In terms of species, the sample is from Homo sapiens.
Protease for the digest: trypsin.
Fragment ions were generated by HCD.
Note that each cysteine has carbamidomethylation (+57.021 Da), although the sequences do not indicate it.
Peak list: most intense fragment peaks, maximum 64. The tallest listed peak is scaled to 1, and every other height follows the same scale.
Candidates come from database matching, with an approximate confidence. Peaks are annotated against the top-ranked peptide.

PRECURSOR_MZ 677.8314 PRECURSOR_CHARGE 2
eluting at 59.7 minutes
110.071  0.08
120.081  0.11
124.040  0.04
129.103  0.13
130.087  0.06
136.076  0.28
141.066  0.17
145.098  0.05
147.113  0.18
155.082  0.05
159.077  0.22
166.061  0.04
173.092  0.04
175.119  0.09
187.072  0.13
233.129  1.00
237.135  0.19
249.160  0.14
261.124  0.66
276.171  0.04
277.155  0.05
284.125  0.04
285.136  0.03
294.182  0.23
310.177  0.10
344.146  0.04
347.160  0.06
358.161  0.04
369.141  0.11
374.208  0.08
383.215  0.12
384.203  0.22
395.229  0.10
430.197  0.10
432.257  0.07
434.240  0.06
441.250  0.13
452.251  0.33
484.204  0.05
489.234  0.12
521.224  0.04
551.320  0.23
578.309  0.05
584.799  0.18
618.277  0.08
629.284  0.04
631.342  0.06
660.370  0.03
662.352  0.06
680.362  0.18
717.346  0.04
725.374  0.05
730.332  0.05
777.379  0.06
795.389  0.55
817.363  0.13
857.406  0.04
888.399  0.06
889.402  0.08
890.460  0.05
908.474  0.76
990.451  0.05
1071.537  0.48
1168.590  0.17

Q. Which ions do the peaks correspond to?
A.
147.113  y1 +K
294.182  y2 +F
395.229  y3 +T
452.251  y4 +G
551.320  y5 +V
680.362  y6 +E
795.389  y7 +D
908.474  y8 +I
1071.537  y9 +Y
1168.590  y10 +P
584.799  y10++
187.072  b2 +GQ(deam)
284.125  b3 +P
129.103  y1-H2O
130.087  y1-NH3
276.171  y2-H2O
277.155  y2-NH3
434.240  y4-H2O
662.352  y6-H2O
777.379  y7-H2O
890.460  y8-H2O
159.077  a2
233.129  int(PY-CO)
261.124  int(PY)
344.146  int(DEV)
358.161  int(IDE)
374.208  int(PYI)
489.234  int(PYID)
521.224  int(YIDE)
618.277  int(PYIDE)
717.346  int(PYIDEV)
120.081  imm(F)
136.076  imm(Y)

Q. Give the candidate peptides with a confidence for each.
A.
1. GQ(deam)PYIDEVGTFK (confident)

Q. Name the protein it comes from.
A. Myelin protein P0 (MPZ, P25189), residues 85 to 96.

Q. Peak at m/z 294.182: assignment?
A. m/z 294.182 = y2; the last 2 residues (FK), charge 1+.

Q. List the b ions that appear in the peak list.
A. b2 and b3.